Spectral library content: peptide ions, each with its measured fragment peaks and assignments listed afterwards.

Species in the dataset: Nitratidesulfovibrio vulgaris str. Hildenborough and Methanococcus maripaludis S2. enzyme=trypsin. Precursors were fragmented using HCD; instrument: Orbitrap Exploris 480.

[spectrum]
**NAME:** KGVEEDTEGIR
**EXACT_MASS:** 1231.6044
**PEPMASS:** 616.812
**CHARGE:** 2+
#Product m/z	norm. int.	label
101.1075	7	a1
102.0552	7	immonium E
129.1025	63	int GV-CO
147.1134	5
157.0977	6	int GV
169.0970	6	b2-NH3
175.1194	20	y1
186.1247	9	b2
201.1242	5
215.1393	8
225.1603	7
257.1980	6	a3
267.1821	5	b3-H2O
285.1927	11	b3
345.2254	15	y3
356.2016	7
432.2517	7
573.3376	25
575.3180	27	y5
588.3137	7
599.2830	11
607.8068	29	prec-H2O^2
608.2979	46	prec-NH3^2
648.3322	10
658.3071	10	b6
690.3448	18	y6
719.3678	8
819.3866	34	y7
832.4162	6
844.4123	5
888.3950	5	b8
930.4236	8	y8-H2O
945.4177	7	b9
948.4301	50	y8
961.4640	6
1047.5018	23	y9
1048.4883	8
1058.5105	6	b10
1076.5272	6
1104.5182	100	y10
Confidence: secure

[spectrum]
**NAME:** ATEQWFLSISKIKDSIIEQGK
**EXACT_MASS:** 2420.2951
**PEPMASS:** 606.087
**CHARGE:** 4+
#Product m/z	norm. int.	label
100.0759	6
102.0554	6	immonium E
104.0531	5
120.0811	9	immonium F
129.1023	8	y1-H2O
145.0975	11	a2
155.0818	5	b2-H2O
157.1341	4
159.0919	7	immonium W
173.0925	9	b2
203.1220	17
217.1373	17
231.1169	79
240.0973	5	int EQ-H2O
245.1324	40
258.1093	6	int EQ
263.1428	36
299.1777	6
306.1614	4
344.2008	100	y6^2
376.2279	29
399.2431	7
447.2467	10
461.2367	6	y4
475.2384	21
574.3239	9	y5
602.6856	4	y16^3
659.0336	4
673.3901	10	y12^2
701.3973	5
701.7249	11
729.9303	6	y13^2
744.7453	4
773.4498	29	y14^2
816.8790	6
829.9913	17	y15^2
889.4739	5	y8
903.5230	14	y16^2
996.5656	6	y17^2
1017.5648	5	y9
Confidence: secure

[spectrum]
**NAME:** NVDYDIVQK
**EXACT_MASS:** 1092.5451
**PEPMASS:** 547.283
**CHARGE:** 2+
#Product m/z	norm. int.	label
115.0871	39
127.0868	12
129.1028	22	y1-H2O
136.0763	26	immonium Y
141.1025	13
143.0821	48
147.1131	21	y1
169.0980	15
175.1199	10
186.1244	100	a2
191.0860	13
200.1035	11
214.1197	19	b2
218.1504	16
219.0807	13
258.1449	12	y2-NH3
275.1725	17	y2
374.2411	20	y3
394.1261	22	int DYD
462.2199	40
466.7659	17
479.2356	12
487.3284	13	y4
507.2059	15
558.3665	11
602.3566	13	y5
629.4011	42
658.4325	10
695.3395	29
765.4193	22	y6
773.4174	16
774.4210	18
775.4257	28
792.4678	37
826.3824	19
874.4920	17
880.4449	78	y7
950.5358	35
980.4563	16
989.5004	17
Confidence: secure